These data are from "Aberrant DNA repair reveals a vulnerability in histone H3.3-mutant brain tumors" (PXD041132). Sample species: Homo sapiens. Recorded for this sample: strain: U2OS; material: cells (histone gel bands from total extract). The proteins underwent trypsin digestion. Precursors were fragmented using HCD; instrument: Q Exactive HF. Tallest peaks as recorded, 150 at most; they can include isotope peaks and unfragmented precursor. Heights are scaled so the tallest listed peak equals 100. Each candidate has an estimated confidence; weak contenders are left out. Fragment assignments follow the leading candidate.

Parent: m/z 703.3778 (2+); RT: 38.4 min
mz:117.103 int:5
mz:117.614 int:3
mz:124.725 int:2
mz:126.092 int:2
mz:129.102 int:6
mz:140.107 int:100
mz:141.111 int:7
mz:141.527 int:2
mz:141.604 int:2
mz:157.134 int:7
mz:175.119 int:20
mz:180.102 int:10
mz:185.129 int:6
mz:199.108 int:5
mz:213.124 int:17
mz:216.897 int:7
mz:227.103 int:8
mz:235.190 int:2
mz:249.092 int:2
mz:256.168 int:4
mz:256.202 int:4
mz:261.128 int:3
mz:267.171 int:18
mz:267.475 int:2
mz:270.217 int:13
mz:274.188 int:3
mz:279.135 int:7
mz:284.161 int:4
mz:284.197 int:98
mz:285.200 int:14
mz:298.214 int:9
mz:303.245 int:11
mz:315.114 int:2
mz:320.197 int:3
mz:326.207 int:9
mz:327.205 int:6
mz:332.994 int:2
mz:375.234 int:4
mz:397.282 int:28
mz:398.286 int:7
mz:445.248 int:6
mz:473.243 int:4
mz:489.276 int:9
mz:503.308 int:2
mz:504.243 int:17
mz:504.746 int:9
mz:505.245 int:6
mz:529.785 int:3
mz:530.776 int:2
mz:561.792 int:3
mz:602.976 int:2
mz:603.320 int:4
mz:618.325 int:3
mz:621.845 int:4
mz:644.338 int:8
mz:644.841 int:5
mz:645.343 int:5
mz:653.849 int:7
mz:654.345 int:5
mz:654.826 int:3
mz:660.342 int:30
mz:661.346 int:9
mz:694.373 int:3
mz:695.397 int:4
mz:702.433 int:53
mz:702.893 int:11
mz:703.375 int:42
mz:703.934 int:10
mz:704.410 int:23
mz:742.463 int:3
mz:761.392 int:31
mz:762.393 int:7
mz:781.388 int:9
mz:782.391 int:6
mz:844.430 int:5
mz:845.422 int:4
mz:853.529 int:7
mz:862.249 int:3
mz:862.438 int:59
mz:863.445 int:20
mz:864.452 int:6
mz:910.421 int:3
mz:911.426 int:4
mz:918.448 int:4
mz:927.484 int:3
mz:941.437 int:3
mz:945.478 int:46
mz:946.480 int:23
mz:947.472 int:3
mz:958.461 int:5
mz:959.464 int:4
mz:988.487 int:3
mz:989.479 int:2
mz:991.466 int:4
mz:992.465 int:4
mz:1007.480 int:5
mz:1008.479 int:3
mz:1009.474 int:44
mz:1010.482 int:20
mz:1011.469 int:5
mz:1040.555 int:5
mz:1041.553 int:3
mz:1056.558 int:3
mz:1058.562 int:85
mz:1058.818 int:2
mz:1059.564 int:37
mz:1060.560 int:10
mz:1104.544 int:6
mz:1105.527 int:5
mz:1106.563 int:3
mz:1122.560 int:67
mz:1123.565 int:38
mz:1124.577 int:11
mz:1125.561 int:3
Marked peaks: y1 at 175.119, M[Oxidation]T internal at 249.092, a2 at 256.202, LM[Oxidation] internal at 261.128, b2-NH3 at 267.171, K[Propionyl]L-CO internal at 270.217, y2 at 274.188, b2 at 284.197, b2 isotope at 285.200, K[Propionyl]L internal at 298.214, y3 at 375.234, b3 at 397.282, b3 isotope at 398.286, K[Propionyl]LM[Oxidation] internal at 445.248, y4 at 489.276, y5 at 603.320, y11-CH4SO++ at 621.845, y11++ at 653.849, y11++ isotope at 654.345, y6 at 660.342, y6 isotope at 661.346, p-H2O++ at 694.373, p++ at 703.375, y7 at 761.392, y7 isotope at 762.393, y8-H2O at 844.430, y8 at 862.438, y8 isotope at 863.445, y8 2nd isotope at 864.452, y9-CH4SO at 945.478, y9-CH4SO isotope at 946.480, y9-H2O at 991.466, y9-H2O isotope at 992.465, y9 at 1009.474, y9 isotope at 1010.482, y10-CH4SO at 1058.562, y10-CH4SO isotope at 1059.564, y10-CH4SO 2nd isotope at 1060.560, y10-H2O at 1104.544, y10-NH3 at 1105.527, y10 at 1122.560, y10 isotope at 1123.565, y10 2nd isotope at 1124.577
Potential peptides:
1) VK[Propionyl]LM[Oxidation]TTGNNTVR (90%)
Modifications: propionylation on K2 and oxidation on M4; Formula: C58H104N18O20S; Theoretical neutral mass: 1404.7395 Da; Backbone bonds with an ion: 11 of 11; Observed mass: 1404.741 Da